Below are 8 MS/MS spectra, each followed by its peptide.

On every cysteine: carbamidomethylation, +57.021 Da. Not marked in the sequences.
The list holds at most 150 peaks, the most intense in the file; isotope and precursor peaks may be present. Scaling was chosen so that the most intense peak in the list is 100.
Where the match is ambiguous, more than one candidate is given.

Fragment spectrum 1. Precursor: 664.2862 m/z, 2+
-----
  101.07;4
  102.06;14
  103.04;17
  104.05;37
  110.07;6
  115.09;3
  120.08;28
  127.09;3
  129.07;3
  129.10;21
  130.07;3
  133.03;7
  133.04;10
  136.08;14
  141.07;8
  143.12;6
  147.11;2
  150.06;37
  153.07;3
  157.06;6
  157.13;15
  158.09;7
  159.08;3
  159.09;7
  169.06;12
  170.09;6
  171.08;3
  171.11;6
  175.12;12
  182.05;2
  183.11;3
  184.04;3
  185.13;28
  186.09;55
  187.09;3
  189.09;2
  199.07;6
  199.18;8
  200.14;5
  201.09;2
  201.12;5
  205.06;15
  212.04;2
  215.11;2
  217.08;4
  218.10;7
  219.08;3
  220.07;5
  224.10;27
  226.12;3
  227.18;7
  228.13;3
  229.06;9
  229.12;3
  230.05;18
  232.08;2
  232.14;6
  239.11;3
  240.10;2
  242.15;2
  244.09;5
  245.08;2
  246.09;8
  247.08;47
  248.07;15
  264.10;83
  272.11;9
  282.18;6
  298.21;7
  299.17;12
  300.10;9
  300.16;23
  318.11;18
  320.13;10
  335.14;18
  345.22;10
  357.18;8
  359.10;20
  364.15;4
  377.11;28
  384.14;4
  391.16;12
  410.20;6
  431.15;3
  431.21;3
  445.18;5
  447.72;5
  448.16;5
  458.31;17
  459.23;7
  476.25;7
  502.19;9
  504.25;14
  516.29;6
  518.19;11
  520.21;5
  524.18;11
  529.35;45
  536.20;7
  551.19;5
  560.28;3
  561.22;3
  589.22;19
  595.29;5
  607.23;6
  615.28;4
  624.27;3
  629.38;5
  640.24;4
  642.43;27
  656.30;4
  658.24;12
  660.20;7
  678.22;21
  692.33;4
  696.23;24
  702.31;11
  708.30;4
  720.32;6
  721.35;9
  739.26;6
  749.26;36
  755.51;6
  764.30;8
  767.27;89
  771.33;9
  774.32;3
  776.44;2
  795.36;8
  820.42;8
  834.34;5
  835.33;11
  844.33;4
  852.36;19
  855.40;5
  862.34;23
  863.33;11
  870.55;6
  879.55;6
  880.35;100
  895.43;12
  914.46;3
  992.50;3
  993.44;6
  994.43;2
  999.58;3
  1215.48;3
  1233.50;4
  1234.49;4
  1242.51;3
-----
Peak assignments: y1 150.06; y2 264.10; y3 335.14; b2 248.07; b3 377.11; b4 524.18; b6 696.23; b7 767.27; b8 880.35; b9 993.44; y2-18 246.09; y2-17 247.08; y3-17 318.11; b3-18 359.10; b6-18 678.22; b7-18 749.26; b8-18 862.34; a1 133.04; a2 220.07; a8 852.36; AI-28 internal 157.13; AN-28 internal 158.09; AI internal 185.13; AN internal 186.09; SE-28 internal 189.09; SE-18 internal 199.07; II-28 internal 199.18; SE internal 217.08; II internal 227.18; GDA internal 244.09; AII internal 298.21; IAN internal 299.17; DAI internal 300.16; FGD internal 320.13; GDAI internal 357.18; SEF internal 364.15; FGDA internal 391.16; imm E 102.06; imm M 104.05; imm F 120.08; AN internal isotope 187.09
Putative IDs:
  CSEFGDAIIANM, confident
PTMs: only the fixed ones | Monoisotopic mass: 1326.5584 Da | Stretches of unproven order: C1-S2, G5-D6

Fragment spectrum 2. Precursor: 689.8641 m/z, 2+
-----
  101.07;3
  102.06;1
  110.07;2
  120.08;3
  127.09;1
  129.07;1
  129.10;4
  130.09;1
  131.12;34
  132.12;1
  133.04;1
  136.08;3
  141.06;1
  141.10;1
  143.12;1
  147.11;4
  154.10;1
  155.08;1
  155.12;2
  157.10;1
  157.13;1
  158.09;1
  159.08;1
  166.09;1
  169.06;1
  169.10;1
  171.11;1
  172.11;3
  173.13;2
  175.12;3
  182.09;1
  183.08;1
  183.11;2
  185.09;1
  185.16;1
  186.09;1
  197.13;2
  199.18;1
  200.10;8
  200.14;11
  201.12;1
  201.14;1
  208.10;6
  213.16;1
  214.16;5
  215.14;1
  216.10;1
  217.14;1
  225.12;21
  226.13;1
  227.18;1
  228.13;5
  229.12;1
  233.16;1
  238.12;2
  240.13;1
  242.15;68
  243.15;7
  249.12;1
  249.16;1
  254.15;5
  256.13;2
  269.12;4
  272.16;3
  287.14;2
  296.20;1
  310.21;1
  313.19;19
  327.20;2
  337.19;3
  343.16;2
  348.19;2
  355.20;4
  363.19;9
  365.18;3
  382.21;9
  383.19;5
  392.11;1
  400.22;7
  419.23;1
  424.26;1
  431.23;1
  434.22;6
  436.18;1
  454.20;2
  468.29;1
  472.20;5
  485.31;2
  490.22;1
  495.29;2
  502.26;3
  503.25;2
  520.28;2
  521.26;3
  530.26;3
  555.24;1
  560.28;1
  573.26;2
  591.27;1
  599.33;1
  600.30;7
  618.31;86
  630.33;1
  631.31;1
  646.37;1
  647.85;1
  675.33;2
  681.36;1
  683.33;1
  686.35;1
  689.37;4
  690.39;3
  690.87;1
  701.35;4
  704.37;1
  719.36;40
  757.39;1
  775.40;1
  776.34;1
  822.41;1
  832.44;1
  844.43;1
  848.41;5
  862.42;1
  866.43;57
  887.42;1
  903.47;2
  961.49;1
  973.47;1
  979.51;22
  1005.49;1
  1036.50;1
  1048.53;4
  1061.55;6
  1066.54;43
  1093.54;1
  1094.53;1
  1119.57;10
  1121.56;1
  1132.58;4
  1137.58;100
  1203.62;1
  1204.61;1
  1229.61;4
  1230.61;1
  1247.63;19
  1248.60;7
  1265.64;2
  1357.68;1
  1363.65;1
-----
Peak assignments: y1 147.11; y3 363.19; y4 434.22; y5 521.26; y6 618.31; y7 719.36; y8 866.43; y9 979.51; y10 1066.54; y11 1137.58; y12 1265.64; b2 242.15; b3 313.19; b4 400.22; y1-18 129.10; y1-17 130.09; y6-18 600.30; y7-18 701.35; y8-18 848.41; y9-18 961.49; y10-18 1048.53; y11-18 1119.57; y11-18^2+ 560.28; y12-18 1247.63; y12-17 1248.60; b2-17 225.12; b4-18 382.21; b4-17 383.19; b5-18 495.29; a2 214.16; AS-18 internal 141.06; PS-28 internal 157.10; AS internal 159.08; QA-28 internal 172.11; SL-28 internal 173.13; SL-18 internal 183.11; PS internal 185.09; QA internal 200.10; SL internal 201.12; PSA-18 internal 238.12; FT internal 249.12; ASL-18 internal 254.15; PSA internal 256.13; QAS-18 internal 269.12; ASL internal 272.16; QAS internal 287.14; PSAS internal 343.16; SLF internal 348.19; ASLF internal 419.23; PSASE internal 472.20; imm Q 101.07; imm E 102.06; imm F 120.08; b2-17 isotope 226.13; b2 isotope 243.15
Putative IDs:
  IQASLFTPSASEK, confident
PTMs: none | Monoisotopic mass: 1377.7140 Da | Stretches of unproven order: S11-E12

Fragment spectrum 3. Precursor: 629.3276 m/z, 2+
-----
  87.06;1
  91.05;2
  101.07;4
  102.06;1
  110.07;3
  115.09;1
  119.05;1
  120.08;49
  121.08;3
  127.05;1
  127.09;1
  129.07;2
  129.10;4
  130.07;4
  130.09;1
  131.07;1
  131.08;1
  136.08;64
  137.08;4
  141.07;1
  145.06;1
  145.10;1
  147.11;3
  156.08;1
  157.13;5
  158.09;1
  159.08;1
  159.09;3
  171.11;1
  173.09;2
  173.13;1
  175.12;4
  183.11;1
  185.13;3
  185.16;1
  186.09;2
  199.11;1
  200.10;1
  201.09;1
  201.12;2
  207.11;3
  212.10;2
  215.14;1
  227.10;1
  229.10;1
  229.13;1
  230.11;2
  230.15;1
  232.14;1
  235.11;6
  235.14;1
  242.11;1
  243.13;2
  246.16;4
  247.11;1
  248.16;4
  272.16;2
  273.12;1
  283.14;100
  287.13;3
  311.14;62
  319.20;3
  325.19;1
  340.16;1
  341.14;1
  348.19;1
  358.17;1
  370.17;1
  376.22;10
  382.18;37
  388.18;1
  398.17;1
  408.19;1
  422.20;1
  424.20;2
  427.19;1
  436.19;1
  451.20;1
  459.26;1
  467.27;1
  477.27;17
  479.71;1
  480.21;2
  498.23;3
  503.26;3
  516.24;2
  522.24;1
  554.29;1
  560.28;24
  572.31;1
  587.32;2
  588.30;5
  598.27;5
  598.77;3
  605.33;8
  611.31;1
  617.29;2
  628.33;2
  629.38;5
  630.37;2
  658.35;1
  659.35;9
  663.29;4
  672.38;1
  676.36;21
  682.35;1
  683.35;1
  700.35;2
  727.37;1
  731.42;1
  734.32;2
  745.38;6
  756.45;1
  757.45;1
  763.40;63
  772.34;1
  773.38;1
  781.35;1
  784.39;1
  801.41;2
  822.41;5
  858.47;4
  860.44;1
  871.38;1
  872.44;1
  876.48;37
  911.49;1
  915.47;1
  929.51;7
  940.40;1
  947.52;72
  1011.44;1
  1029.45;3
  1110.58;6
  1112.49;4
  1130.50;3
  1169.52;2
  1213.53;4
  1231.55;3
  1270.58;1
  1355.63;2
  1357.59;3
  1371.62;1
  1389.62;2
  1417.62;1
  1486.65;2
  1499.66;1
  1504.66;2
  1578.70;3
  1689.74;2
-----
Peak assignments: y1 147.11; y2 248.16; y3 319.20; y4 376.22; y5 477.27; y6 605.33; y7 676.36; y8 763.40; y9 876.48; y10 947.52; y11 1110.58; b2 311.14; b3 382.18; y1-18 129.10; y1-17 130.09; y2-18 230.15; y5-18 459.26; y6-18 587.32; y6-17 588.30; y7-18 658.35; y8-18 745.38; y9-18 858.47; y10-18 929.51; a2 283.14; GA internal 129.07; SA-28 internal 131.08; SA-18 internal 141.07; AT-28 internal 145.10; AL-28 internal 157.13; SA internal 159.08; AT internal 173.09; LS-28 internal 173.13; LS-18 internal 183.11; AL internal 185.13; AQ internal 200.10; LS internal 201.12; YA-28 internal 207.11; QT-18 internal 212.10; QT internal 230.11; YA internal 235.11; ALS internal 272.16; SAQ internal 287.13; YAL internal 348.19; AQTG internal 358.17; SAQT internal 388.18; imm Q 101.07; imm F 120.08; imm Y 136.08; imm F isotope 121.08; imm Y isotope 137.08
Putative IDs:
  FYALSAQTGATK, confident
PTMs: none | Monoisotopic mass: 1256.6401 Da | Stretches of unproven order: none

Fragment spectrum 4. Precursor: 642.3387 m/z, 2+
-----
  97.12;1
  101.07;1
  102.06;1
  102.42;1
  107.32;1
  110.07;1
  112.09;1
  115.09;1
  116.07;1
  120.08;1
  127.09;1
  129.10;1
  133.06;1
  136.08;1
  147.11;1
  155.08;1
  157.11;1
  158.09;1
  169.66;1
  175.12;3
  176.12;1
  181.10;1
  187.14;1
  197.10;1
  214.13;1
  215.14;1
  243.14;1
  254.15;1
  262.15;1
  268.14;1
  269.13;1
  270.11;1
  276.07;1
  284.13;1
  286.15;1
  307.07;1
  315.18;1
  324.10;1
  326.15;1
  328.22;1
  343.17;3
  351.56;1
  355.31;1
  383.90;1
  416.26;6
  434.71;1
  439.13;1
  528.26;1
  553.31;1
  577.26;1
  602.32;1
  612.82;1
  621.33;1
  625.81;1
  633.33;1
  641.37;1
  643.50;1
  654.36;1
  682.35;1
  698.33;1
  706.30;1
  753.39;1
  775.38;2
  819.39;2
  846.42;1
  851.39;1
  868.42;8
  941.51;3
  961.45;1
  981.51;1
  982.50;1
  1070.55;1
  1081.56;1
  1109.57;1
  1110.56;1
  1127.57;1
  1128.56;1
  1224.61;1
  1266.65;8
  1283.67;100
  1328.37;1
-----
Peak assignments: y1 175.12; y3 416.26; y5 602.32; y8 941.51; y9 1070.55; y10 1127.57; b2 214.13; b3 343.17; b5 553.31; b6 682.35; b7 753.39; b8 868.42; b8^2+ 434.71; b9 981.51; b10 1109.57; y1-18 157.11; y1-17 158.09; y2-17 286.15; b2-17 197.10; b3-17 326.15; b8-17 851.39; a3 315.18; a6 654.36; p-18^2+ 633.33; p 1283.67; imm Q 101.07; imm E 102.06; imm R-17 112.09; y1 isotope 176.12
Putative IDs:
  RGEPLEADIQR, fairly confident
PTMs: none | Monoisotopic mass: 1282.6630 Da | Stretches of unproven order: P4-L5

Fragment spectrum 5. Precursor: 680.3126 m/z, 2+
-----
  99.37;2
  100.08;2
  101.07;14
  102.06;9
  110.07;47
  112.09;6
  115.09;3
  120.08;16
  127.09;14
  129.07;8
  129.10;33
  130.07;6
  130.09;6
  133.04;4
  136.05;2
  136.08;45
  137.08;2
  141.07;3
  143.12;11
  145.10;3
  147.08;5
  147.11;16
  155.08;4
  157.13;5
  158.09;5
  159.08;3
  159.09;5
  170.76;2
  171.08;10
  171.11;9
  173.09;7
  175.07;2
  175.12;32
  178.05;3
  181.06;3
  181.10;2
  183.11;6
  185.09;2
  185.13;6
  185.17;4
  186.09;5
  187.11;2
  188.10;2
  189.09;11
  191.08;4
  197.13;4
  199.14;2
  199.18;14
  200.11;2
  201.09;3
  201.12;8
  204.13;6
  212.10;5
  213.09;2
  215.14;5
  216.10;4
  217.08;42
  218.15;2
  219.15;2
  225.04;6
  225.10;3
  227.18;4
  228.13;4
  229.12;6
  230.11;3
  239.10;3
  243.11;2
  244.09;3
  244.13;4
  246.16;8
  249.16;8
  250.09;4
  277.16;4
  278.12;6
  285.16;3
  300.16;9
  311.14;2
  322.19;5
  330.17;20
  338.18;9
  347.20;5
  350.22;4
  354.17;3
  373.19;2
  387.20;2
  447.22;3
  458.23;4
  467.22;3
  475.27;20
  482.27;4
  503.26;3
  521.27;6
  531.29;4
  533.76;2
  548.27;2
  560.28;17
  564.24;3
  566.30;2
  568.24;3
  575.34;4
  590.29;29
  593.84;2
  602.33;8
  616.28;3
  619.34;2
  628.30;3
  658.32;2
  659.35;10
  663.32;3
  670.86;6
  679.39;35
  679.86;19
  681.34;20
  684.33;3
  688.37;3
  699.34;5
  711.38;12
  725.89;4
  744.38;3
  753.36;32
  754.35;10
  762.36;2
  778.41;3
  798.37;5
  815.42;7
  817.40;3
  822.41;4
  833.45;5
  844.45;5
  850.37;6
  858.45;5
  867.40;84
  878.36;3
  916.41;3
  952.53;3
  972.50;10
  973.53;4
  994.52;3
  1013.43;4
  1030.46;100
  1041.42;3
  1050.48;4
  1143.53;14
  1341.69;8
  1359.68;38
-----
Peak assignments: y1 175.12; y2 246.16; y3 347.20; y4 475.27; y5 590.29; y6 753.36; y7 867.40; y8 1030.46; b2 217.08; b3 330.17; b8 1013.43; y1-17 158.09; y4-17 458.23; y7-17 850.37; a2 189.09; TA-28 internal 145.10; TA-18 internal 155.08; TA internal 173.09; DI-28 internal 201.12; QT-18 internal 212.10; DQ-28 internal 216.10; DI internal 229.12; QT internal 230.11; DQ internal 244.09; IY-28 internal 249.16; IY internal 277.16; YN internal 278.12; imm Q 101.07; imm R-17 112.09; imm Y 136.08; imm Y isotope 137.08
Putative IDs:
  TDIYNYDQTAR, confident
PTMs: none | Monoisotopic mass: 1358.6103 Da | Stretches of unproven order: T1-D2

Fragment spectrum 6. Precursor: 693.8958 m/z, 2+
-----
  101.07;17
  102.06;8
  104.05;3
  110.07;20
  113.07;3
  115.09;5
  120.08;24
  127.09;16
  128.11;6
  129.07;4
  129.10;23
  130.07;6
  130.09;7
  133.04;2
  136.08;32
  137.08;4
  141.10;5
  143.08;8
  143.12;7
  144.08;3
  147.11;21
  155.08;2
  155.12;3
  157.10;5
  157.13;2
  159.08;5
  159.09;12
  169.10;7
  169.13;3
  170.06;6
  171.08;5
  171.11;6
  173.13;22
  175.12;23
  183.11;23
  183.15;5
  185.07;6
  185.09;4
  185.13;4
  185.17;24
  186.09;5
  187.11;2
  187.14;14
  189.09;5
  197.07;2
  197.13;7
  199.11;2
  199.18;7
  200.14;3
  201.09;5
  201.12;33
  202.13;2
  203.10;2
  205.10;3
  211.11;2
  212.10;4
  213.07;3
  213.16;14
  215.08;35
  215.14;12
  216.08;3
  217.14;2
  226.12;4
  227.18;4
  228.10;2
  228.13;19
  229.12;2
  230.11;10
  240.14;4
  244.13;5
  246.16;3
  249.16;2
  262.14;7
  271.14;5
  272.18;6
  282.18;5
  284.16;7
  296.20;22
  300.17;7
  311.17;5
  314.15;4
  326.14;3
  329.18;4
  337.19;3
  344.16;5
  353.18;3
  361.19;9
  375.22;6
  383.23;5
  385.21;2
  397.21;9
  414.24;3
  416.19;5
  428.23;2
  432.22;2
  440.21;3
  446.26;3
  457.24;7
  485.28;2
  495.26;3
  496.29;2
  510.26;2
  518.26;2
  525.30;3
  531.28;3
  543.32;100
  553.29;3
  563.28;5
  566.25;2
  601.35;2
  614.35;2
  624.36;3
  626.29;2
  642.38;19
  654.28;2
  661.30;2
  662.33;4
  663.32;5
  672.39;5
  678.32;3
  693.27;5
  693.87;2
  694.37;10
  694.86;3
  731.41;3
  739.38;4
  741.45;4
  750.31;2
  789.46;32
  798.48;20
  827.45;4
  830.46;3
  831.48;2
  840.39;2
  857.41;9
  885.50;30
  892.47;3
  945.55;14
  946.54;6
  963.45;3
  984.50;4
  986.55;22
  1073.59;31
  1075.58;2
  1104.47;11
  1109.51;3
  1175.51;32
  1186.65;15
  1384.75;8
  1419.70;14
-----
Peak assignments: y1 147.11; y2 262.14; y3 375.22; y4 446.26; y5 543.32; y6 642.38; y7 741.45; y8 798.48; y9 885.50; y10 986.55; y11 1073.59; b2 201.12; y1-18 129.10; y1-17 130.09; y2-18 244.13; y5-18 525.30; y6-18 624.36; b2-18 183.11; b3-18 296.20; b4-18 383.23; a2 173.13; PAL internal 282.18; PALD internal 397.21; b2 isotope 202.13
Putative IDs:
  VTLSTSGVVPALDK, confident
PTMs: none | Monoisotopic mass: 1385.7766 Da | Stretches of unproven order: V1-T2

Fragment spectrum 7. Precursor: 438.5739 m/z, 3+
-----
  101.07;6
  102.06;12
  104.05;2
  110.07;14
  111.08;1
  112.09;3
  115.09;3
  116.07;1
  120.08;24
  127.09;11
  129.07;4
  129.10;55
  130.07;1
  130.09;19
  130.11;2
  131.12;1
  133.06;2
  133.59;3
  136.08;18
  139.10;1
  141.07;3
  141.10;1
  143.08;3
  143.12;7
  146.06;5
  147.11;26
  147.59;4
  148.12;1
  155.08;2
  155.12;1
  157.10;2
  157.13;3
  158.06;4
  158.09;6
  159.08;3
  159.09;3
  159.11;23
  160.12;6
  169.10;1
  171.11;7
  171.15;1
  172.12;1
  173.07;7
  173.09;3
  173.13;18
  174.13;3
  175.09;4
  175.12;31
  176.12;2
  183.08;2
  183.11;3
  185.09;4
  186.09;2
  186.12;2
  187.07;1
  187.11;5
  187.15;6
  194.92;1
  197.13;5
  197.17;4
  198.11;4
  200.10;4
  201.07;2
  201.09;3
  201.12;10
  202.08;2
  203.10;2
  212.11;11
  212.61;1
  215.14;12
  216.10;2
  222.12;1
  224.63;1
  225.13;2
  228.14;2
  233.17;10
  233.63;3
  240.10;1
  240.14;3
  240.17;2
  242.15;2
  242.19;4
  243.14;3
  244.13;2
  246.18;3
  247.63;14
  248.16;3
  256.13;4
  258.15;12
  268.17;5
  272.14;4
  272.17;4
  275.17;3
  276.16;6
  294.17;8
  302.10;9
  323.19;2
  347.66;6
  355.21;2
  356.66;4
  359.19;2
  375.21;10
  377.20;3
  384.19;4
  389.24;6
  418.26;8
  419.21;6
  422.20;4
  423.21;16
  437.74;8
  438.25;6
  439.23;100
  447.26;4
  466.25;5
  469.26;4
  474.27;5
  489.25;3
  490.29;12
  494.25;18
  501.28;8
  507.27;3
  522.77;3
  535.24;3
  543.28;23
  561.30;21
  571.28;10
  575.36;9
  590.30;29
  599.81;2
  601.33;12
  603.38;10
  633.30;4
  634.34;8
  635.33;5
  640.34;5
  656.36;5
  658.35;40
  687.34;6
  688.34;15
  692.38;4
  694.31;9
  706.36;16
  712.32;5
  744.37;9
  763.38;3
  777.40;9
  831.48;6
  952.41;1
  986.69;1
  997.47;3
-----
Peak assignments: y1 147.11; y2 275.17; y4 474.27; y5 561.30; y6 658.35; b2 242.19; b5 543.28; b6 656.36; y1-18 129.10; y1-17 130.09; y2-17 258.15; y6-18 640.34; imm Q 101.07; y1-18 isotope 130.11; y1 isotope 148.12
Putative IDs:
  IKDADLPSAQQK, confident
PTMs: none | Monoisotopic mass: 1312.6987 Da | Stretches of unproven order: I1-K2, D3-D5, A9-Q10

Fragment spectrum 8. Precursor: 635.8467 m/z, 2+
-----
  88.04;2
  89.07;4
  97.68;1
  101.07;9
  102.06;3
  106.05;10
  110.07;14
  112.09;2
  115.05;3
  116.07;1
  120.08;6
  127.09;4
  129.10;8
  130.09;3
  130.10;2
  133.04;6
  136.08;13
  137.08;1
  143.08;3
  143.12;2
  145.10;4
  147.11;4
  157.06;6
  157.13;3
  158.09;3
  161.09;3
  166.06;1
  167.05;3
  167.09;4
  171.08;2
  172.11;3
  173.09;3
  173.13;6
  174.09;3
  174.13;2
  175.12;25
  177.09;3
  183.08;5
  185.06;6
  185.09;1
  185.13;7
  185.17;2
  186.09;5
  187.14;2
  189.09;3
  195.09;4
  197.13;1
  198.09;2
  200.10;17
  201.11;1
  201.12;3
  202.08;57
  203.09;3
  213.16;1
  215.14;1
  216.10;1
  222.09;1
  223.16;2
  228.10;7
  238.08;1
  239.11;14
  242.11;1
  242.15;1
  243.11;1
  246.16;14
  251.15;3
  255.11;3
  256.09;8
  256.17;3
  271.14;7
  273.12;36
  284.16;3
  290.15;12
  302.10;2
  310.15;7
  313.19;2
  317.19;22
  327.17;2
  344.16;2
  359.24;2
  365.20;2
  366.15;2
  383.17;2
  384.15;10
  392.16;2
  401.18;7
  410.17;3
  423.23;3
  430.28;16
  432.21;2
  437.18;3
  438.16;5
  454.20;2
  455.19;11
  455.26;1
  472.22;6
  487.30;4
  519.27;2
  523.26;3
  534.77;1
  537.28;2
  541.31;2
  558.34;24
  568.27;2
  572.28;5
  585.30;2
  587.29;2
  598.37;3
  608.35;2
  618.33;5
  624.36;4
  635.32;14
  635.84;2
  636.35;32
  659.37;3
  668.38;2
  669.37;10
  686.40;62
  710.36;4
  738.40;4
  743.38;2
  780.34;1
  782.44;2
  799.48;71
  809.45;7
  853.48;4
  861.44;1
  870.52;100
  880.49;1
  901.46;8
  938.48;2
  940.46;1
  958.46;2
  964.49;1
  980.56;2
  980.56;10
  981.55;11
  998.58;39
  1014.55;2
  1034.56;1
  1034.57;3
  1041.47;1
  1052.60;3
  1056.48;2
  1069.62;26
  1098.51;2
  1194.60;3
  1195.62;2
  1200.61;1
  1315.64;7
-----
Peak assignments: y1 175.12; y2 246.16; y3 317.19; y4 430.28; y5 558.34; y6 686.40; y7 799.48; y8 870.52; y9 998.58; y10 1069.62; b2 202.08; b3 273.12; b4 401.18; b5 472.22; b6 585.30; y1-17 158.09; y5-17 541.31; y6-17 669.37; y9-17 981.55; y10-17 1052.60; b2-17 185.06; b3-18 255.11; b3-17 256.09; b4-18 383.17; b4-17 384.15; b5-18 454.20; b5-17 455.19; b6-17 568.27; a2 174.09; p^2+ 635.84; AA internal 143.08; AL-28 internal 157.13; AQ-28 internal 172.11; AL internal 185.13; NA internal 186.09; AQ internal 200.10; LQ internal 242.15; LAA internal 256.17; AQA internal 271.14; QAL internal 313.19; imm Q 101.07; imm R-17 112.09; AQ internal isotope 201.11; b2 isotope 203.09
Putative IDs:
  SNAQALQQLAAR, confident
PTMs: none | Monoisotopic mass: 1269.6789 Da | Stretches of unproven order: S1-N2

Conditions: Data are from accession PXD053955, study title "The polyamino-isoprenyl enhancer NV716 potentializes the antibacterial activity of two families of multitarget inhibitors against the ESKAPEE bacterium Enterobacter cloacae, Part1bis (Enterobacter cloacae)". Organism: Enterobacter cloacae. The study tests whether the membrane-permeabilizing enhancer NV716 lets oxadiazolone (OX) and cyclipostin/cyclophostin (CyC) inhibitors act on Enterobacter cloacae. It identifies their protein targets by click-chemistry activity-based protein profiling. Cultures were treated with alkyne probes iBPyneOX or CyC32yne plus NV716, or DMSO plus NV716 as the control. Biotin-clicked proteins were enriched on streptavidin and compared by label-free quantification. The digesting enzyme was trypsin. The instrument in this experiment was Q Exactive Plus. Charge deconvolution was applied to those fragments whose charge was readable.